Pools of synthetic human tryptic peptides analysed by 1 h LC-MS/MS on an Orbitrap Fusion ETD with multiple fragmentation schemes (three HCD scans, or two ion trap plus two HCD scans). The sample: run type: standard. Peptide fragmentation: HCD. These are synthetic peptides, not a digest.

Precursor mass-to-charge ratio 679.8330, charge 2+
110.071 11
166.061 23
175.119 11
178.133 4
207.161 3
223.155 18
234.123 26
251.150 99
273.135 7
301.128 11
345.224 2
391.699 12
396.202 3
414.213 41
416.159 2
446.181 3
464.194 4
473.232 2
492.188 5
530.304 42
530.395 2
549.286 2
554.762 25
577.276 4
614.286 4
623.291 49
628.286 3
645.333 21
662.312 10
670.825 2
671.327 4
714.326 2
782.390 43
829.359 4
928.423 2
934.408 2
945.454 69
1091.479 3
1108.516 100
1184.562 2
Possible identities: {"LHYYHDGQAVR": 0.99}
Formula: C61H87N19O17
Calculated mass: 1357.6527 Da
Intensity explained: 87%
Assigned peaks:
m/z 175.119: y1 +R
m/z 345.224: y3 +AV
m/z 530.304: y5 +GQ
m/z 645.333: y6 +D
m/z 782.390: y7 +H
m/z 391.699: y7++
m/z 945.454: y8 +Y
m/z 473.232: y8++
m/z 1108.516: y9 +Y
m/z 554.762: y9++
m/z 623.291: y10++ +H
m/z 251.150: b2 +LH
m/z 414.213: b3 +Y
m/z 577.276: b4 +Y
m/z 829.359: b6 +HD
m/z 928.423: y8-NH3
m/z 614.286: y10-H2O++
m/z 396.202: b3-H2O
m/z 223.155: a2
m/z 670.825: precursor-H2O++
m/z 273.135: int(HY-CO)
m/z 301.128: int(HY)
m/z 416.159: int(YHD)
m/z 464.194: int(HYY)
m/z 110.071: immonium H
m/z 671.327: precursor-H2O++ isotope